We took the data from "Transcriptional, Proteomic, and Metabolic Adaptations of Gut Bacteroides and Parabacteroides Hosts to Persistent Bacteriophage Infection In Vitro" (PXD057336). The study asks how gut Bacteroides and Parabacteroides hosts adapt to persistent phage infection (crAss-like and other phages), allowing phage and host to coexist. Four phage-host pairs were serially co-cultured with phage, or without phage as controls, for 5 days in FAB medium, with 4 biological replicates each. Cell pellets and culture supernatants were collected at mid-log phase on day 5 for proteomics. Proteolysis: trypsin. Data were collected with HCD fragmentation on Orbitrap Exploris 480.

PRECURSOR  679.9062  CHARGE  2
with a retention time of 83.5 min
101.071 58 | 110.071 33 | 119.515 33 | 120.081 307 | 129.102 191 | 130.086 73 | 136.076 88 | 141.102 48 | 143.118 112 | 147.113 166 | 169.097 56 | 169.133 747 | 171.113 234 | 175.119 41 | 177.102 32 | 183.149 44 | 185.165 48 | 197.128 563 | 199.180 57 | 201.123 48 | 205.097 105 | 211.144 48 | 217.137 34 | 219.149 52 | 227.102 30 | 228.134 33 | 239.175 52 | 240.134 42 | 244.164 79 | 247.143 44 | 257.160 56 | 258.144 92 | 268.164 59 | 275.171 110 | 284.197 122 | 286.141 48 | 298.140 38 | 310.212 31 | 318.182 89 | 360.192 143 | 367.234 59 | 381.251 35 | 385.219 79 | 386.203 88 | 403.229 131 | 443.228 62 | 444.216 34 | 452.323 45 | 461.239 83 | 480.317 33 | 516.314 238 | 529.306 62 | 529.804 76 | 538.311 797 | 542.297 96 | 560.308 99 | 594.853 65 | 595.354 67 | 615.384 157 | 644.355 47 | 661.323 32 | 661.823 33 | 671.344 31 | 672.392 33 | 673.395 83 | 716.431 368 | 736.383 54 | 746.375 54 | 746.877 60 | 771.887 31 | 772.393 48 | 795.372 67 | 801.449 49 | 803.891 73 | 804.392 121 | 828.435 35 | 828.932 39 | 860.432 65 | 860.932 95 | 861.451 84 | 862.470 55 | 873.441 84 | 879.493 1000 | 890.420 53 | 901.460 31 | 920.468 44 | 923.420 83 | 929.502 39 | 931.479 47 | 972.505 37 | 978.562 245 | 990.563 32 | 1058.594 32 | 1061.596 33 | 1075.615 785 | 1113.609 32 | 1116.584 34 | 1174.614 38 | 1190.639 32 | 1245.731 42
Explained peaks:
y1 +K	147.113
y2 +Q	275.171
y3 +Q	403.229
y4 +I	516.314
y5 +V	615.384
y6 +T	716.431
y7 +Y	879.493
y8 +V	978.562
y9 +P	1075.615
y9++	538.311
y10++ +L	594.853
y11 +G	1245.731
b2 +LG	171.113
b3 +L	284.197
b4 +P	381.251
b5 +V	480.317
y1-H2O	129.102
y1-NH3	130.086
y2-H2O	257.160
y2-NH3	258.144
y3-H2O	385.219
y3-NH3	386.203
y7-NH3	862.470
y9-NH3	1058.594
y9-H2O++	529.306
a2	143.118
a5	452.323
internal PV-CO	169.133
internal LP-CO	183.149
internal PV	197.128
internal TV	201.123
internal LP	211.144
internal GLP	268.164
internal LPV	310.212
internal PVY	360.192
internal GLPV	367.234
internal PVYT	461.239
internal PVYTV	560.308
internal PVYTVI	673.395
Q immonium	101.071
Y immonium	136.076
y9-H2O++ M+1	529.804
y10++ M+1	595.354
Peptide call: LGLPVYTVIQQK, probability 0.99
Calculated mass: 1357.7969 Da
Mass error: +0.7 ppm
Matched intensity: 71%
Cleavages seen: 11 of 11
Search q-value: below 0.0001
Measured neutral mass: 1357.798 Da
Apparently also in the isolation window: FGILDGLM[Oxidation]TTVHSTTATQK (3+, m/z 679.68): b2 205.097, b3 318.182, y7 736.383, y8 873.441, y9 972.505